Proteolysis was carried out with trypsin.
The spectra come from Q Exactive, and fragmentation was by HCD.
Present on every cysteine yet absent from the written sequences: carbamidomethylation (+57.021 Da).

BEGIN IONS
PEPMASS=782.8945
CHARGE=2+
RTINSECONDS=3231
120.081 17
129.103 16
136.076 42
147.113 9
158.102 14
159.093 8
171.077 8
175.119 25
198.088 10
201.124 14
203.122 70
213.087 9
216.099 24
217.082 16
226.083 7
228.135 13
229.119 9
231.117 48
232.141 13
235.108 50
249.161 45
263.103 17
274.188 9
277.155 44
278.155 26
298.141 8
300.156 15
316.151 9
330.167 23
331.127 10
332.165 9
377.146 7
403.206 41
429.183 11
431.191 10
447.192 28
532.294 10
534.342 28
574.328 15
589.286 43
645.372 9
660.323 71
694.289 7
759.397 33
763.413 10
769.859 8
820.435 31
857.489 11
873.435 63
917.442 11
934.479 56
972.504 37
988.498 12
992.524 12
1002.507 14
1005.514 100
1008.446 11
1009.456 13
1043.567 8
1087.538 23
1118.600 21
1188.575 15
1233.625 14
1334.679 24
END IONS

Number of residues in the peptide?
The peptide has 14 residues.

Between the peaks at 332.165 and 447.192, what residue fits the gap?
Taking the difference yields 115.027, in agreement with aspartate (D), residue mass 115.027.

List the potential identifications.
MVTDIANGNDFLVR (99%)

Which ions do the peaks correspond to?
120.08 is imm. F; 175.12 is y1+; 203.12 is a2+; 231.12 is b2+; 274.19 is y2+; 298.14 is int(VTD-H2O); 300.16 is int(DIA); 316.15 is int(VTD); 330.17 is int(TDI); 332.17 is b3+; 377.15 is int(NDF); 429.18 is b4-H2O+; 447.19 is b4+; 534.34 is y4+; 763.41 is y6+; 820.44 is y7+; 917.44 is y8-NH3+; 934.48 is y8+; 1005.51 is y9+; 1118.60 is y10+; 1233.63 is y11+; 1334.68 is y12+